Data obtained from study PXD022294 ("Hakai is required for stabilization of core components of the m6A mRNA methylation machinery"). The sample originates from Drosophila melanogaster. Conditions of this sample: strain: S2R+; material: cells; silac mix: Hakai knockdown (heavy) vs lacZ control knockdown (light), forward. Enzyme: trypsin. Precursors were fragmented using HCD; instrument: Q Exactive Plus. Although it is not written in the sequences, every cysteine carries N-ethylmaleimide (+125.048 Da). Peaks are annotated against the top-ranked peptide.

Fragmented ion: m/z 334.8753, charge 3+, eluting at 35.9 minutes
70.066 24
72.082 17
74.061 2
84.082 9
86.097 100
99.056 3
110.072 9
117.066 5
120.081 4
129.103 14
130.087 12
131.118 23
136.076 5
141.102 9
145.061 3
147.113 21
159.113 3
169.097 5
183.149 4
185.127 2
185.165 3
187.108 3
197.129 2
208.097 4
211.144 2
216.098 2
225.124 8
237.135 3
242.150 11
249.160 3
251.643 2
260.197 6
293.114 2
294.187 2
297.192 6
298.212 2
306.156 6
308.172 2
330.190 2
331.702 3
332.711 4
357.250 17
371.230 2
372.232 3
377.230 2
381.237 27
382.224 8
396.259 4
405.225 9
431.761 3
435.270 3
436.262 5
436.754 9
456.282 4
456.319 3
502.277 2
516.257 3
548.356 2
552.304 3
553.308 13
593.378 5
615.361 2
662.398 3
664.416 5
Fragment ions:
* 147.113 = y1
* 74.061 = y1++
* 260.197 = y2
* 357.250 = y3
* 456.319 = y4
* 593.378 = y5
* 297.192 = y5++
* 664.416 = y6
* 332.711 = y6++
* 381.237 = y7++
* 242.150 = b2
* 129.103 = y1-H2O
* 130.087 = y1-NH3
* 436.754 = y8-NH3++
* 225.124 = b2-NH3
* 141.102 = int(PA-CO)
* 169.097 = int(PA)
* 183.149 = int(PI-CO)
* 197.129 = int(VP)
* 211.144 = int(PI)
* 237.135 = int(HV)
* 306.156 = int(PAH)
* 308.172 = int(AHV)
* 405.225 = int(PAHV)
* 502.277 = int(PAHVP)
* 615.361 = int(PAHVPI)
* 70.066 = imm P
* 72.082 = imm V
* 84.082 = imm K-NH3
* 86.097 = imm L/I
* 110.072 = imm H
Hits:
- LQPAHVPIK, near certain, 99%
Theoretical neutral mass: 1001.6022 Da; Error: +1.9 ppm; Intensity explained: 72%; Bond coverage: 7 of 8; Organism: Drosophila melanogaster; Precursor neutral mass: 1001.604 Da; Residues whose order the peaks leave open: L1-Q2